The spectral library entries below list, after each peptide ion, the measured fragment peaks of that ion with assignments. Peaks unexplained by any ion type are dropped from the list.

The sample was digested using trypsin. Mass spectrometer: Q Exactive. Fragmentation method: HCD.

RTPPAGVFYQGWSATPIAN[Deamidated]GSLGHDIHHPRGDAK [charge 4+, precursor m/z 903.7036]
120.081 : 30 Imm-F
136.076 : 37 Imm-Y
159.091 : 47 Imm-W
183.149 : 20 int(PI-CO)
211.144 : 11 int(PI)
258.156 : 11 b2
292.129 : 12 int(YQ)
397.207 : 11 int(PIAN[Deamidated])
580.320 : 11 b6
587.804 : 15 b11^2
643.352 : 45 y6
665.005 : 11 y19^3
679.389 : 47 b7
680.844 : 10 b12^2
724.360 : 9 b13^2
751.376 : 9 y22^3
780.411 : 23 y7
798.465 : 10 a8
798.903 : 55 y15^2
826.457 : 47 b8
856.417 : 29 y16^2
891.935 : 36 y17^2
917.467 : 14 y8
948.476 : 10 y18^2
987.998 : 18 y19-H2O^2
989.516 : 24 b9
997.004 : 100 y19^2
1030.553 : 17 y9
1047.526 : 19 y20^2
1083.051 : 12 y21^2
1117.575 : 30 b10
1126.570 : 21 y22^2
1174.600 : 39 b11
1248.118 : 9 y24^2
ID confidence: 0.98